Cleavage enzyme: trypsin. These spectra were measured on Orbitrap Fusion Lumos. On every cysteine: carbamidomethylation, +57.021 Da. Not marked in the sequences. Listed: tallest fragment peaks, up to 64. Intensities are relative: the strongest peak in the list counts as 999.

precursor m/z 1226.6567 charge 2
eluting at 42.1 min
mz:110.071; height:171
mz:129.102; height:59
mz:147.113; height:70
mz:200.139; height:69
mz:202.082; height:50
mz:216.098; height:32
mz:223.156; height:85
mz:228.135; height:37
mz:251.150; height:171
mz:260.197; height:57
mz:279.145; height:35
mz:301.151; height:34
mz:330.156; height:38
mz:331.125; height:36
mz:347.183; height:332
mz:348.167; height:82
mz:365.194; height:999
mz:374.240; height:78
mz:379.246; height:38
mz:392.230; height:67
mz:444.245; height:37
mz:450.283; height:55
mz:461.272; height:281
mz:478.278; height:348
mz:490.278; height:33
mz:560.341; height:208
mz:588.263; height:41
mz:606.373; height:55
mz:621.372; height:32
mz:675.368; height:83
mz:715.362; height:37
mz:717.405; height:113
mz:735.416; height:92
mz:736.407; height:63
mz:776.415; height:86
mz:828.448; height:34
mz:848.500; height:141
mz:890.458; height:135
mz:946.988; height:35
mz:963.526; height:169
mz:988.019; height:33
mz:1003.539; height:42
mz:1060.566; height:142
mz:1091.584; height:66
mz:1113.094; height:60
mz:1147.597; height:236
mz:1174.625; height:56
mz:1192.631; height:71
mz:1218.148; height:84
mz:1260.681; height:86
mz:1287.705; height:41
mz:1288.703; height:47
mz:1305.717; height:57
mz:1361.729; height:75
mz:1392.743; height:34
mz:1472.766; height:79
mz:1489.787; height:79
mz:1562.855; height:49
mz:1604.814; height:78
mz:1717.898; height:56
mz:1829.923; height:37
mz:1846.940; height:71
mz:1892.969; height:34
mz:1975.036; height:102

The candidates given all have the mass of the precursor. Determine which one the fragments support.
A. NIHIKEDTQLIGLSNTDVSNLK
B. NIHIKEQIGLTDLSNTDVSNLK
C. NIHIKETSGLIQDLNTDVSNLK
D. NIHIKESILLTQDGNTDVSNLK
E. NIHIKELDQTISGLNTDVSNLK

Answer: E
Per candidate, the matched b and y ions number 25 for A, 21 for B, 22 for C, 21 for D and 34 for E.

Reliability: 99%
Peak annotations: 365.194 = b3; 478.278 = b4; 347.183 = b3-H2O; 461.272 = y4; 1147.597 = y11; 560.341 = y5; 251.150 = int. IH; 110.071 = immonium H; 963.526 = b8; 1060.566 = y10; 848.500 = b7; 890.458 = y8; 717.405 = b6-H2O; 1975.036 = y18; 735.416 = b6; 776.415 = y7; 1260.681 = y12; 223.156 = int. IH-CO; 1218.148 = precursor-NH3 2+; 675.368 = y6; 348.167 = b3-NH3; 1472.766 = y14-NH3; 1489.787 = y14; 1604.814 = y15; 374.240 = y3; 1361.729 = y13; 1192.631 = b10; 1846.940 = y17; 147.113 = y1; 200.139 = a2; 1091.584 = b9; 1113.094 = y20 2+; 129.102 = y1-H2O; 1305.717 = b11; 260.197 = y2; 1174.625 = b10-H2O; 1717.898 = y16; 606.373 = b5; 450.283 = a4; 202.082 = int. SN; 1562.855 = b14; 1288.703 = b11-H2O isotope; 1003.539 = y9; 1287.705 = b11-H2O; 379.246 = int. HIK; 1829.923 = y17-NH3; 444.245 = y4-NH3; 228.135 = b2; 331.125 = int. NTD; 946.988 = b17 2+; 1392.743 = b12; 301.151 = int. VSN; 1892.969 = b17; 988.019 = y18 2+; 216.098 = int. NT